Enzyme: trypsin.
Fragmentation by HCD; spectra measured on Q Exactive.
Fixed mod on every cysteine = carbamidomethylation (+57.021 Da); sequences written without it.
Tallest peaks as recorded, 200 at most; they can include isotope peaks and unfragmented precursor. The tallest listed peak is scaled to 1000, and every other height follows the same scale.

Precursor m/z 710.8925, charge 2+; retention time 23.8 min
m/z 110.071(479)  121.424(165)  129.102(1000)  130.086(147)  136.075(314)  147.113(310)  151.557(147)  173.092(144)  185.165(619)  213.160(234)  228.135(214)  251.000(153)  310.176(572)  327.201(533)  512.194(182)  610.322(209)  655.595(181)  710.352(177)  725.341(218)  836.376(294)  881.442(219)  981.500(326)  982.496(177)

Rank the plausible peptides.
VLNLKQDGKDYK
Confidence: 99%
Runners-up: -

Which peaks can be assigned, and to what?
y1-H2O = 129.102; a2 = 185.165; y2 = 310.176; b3 = 327.201; y8 = 981.500; immonium Y = 136.075; y1 = 147.113; y7-NH3 = 836.376; b2 = 213.160; y6 = 725.341; int. LN = 228.135; y5 = 610.322; y8 isotope = 982.496; y1-NH3 = 130.086

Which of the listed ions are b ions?
b2 and b3.

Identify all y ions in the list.
y1, y2, y5, y6 and y8.